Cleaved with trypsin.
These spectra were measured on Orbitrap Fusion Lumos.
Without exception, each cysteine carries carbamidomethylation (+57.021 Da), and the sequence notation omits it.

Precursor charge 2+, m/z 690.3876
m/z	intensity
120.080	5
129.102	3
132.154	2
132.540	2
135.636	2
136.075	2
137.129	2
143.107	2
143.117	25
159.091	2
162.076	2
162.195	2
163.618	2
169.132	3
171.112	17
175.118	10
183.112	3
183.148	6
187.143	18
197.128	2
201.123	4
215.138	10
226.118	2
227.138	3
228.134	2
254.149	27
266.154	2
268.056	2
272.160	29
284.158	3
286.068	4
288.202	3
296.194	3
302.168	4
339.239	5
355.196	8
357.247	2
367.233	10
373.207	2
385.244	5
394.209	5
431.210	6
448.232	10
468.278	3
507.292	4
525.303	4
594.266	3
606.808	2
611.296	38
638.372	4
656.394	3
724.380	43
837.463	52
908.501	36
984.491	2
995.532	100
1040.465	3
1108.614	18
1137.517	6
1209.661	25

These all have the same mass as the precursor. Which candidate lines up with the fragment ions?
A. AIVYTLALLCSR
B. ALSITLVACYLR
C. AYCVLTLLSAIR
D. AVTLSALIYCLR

Answer: D, AVTLSALIYCLR. Matches among the b and y ions: 1 for A, 7 for B, 2 for C and 14 for D.

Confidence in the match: 99%
Annotation: 136.075 -> Imm-Y | 143.117 -> a_2 | 171.112 -> b_2 | 175.118 -> y_1 | 183.112 -> int VT-18 | 187.143 -> int TL-28 | 197.128 -> int TL-18 | 201.123 -> int VT | 215.138 -> int TL | 254.149 -> b_3-18 | 272.160 -> b_3 | 284.158 -> int TLS-18 | 288.202 -> y_2 | 302.168 -> int TLS | 357.247 -> a_4 | 367.233 -> b_4-18 | 373.207 -> int TLSA | 385.244 -> b_4 | 431.210 -> y_3-17 | 448.232 -> y_3 | 525.303 -> b_6-18 | 594.266 -> y_4-17 | 611.296 -> y_4 | 656.394 -> b_7 | 724.380 -> y_5 | 837.463 -> y_6 | 908.501 -> y_7 | 995.532 -> y_8 | 1108.614 -> y_9 | 1209.661 -> y_10